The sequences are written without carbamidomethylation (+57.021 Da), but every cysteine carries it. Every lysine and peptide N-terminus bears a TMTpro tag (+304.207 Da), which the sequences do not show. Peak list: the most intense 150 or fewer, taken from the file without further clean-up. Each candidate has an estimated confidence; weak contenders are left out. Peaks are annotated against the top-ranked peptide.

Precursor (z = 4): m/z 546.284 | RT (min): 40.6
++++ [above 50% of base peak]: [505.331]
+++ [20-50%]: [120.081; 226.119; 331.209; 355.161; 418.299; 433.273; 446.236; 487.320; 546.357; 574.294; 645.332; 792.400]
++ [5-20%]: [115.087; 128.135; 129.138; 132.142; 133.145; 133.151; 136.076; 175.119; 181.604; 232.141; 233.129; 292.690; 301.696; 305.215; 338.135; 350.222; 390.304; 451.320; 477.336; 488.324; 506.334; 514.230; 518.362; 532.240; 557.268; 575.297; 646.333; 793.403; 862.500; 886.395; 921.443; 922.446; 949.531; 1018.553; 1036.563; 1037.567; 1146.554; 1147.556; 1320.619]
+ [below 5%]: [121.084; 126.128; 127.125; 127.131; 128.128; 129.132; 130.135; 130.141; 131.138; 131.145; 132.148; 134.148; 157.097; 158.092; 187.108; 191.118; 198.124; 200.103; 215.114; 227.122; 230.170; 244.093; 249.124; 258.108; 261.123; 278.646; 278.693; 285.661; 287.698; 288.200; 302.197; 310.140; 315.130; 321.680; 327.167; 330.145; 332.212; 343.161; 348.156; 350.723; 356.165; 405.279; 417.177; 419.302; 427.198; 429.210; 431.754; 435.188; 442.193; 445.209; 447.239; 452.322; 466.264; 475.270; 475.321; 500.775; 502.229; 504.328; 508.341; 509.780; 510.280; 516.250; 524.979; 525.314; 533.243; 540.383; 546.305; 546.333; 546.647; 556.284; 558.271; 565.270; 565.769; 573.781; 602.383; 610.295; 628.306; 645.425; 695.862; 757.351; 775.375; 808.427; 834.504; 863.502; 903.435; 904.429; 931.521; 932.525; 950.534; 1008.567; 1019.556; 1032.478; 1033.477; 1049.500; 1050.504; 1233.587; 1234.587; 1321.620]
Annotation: 175.119 [y1 +R], 232.141 [y2 +G], 331.209 [y3 +V], 446.236 [y4 +D], 574.294 [y5 +Q], 645.332 [y6 +A], 792.400 [y7 +F], 921.443 [y8 +E], 1049.500 [y9 +Q], 1146.554 [y10 +P], 573.781 [y10++], 1233.587 [y11 +S], 1320.619 [y12 +S], 418.299 [b1 +L], 505.331 [b2 +S], 602.383 [b3 +P], 862.500 [b5 +PY], 949.531 [b6 +S], 1036.563 [b7 +S], 158.092 [y1-NH3], 215.114 [y2-NH3], 429.210 [y4-NH3], 556.284 [y5-H2O], 557.268 [y5-NH3], 278.646 [y5-H2O++], 628.306 [y6-NH3], 775.375 [y7-NH3], 903.435 [y8-H2O], 1032.478 [y9-NH3], 516.250 [y9-H2O++], 565.270 [y10-NH3++], 487.320 [b2-H2O], 931.521 [b6-H2O], 1018.553 [b7-H2O], 390.304 [a1], 477.336 [a2], 834.504 [a5], 1008.567 [a7], 157.097 [internal-VG], 198.124 [internal-PQ-CO], 200.103 [internal-AQ], 226.119 [internal-PQ], 233.129 [internal-PY-CO], 244.093 [internal-QD], 258.108 [internal-QE], 261.123 [internal-PY], 315.130 [internal-AQD], 330.145 [internal-PYS-H2O], 338.135 [internal-YSS], 343.161 [internal-QDV], 348.156 [internal-PYS], 355.161 [internal-PQE], 435.188 [internal-PYSS], 442.193 [internal-SPQE], 445.209 [internal-SPPY], 502.229 [internal-PQEF], 532.240 [internal-PPYSS], 120.081 [imm. F], 136.076 [imm. Y], 305.215 [intact tag], 126.128 [reporter], 127.125 [reporter], 127.131 [reporter], 128.128 [reporter], 128.135 [reporter], 129.132 [reporter], 129.138 [reporter], 130.135 [reporter], 130.141 [reporter], 131.138 [reporter], 131.145 [reporter], 132.142 [reporter], 132.148 [reporter], 133.145 [reporter], 133.151 [reporter], 134.148 [reporter], 121.084 [imm. F isotope], 227.122 [internal-PQ isotope], 332.212 [y3 isotope], 356.165 [internal-PQE isotope], 419.302 [b1 isotope], 447.239 [y4 isotope], 488.324 [b2-H2O isotope], 506.334 [b2 isotope], 533.243 [internal-PPYSS isotope], 558.271 [y5-NH3 isotope], 565.769 [y10-NH3++ isotope], 575.297 [y5 isotope], 646.333 [y6 isotope], 793.403 [y7 isotope], 863.502 [b5 isotope], 922.446 [y8 isotope], 932.525 [b6-H2O isotope], 950.534 [b6 isotope], 1019.556 [b7-H2O isotope], 1033.477 [y9-NH3 isotope], 1037.567 [b7 isotope], 1050.504 [y9 isotope], 1147.556 [y10 isotope], 1234.587 [y11 isotope], 1321.620 [y12 isotope]
ID: LSPPYSSPQEFAQDVGR
P(correct): 0.99
Theoretical neutral mass: 2181.1027 Da
Intensity explained: 81%
Bond coverage: 15 of 16
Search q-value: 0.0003
From protein: Transcription intermediary factor 1-beta (Trim28, Q62318)
Taxon: Mus musculus
Residues whose order the peaks leave open: P4-Y5

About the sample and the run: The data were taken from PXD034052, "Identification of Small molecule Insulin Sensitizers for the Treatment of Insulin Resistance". Organism(s): Mus musculus. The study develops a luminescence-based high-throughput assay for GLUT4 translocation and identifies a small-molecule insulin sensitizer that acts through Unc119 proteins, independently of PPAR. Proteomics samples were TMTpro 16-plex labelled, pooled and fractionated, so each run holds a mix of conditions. Conditions of this sample: multiplex: pooled TMTpro-16plex channels of mixed experimental conditions. Peptides were produced with trypsin as the protease. Run on Orbitrap Eclipse, fragmented with HCD.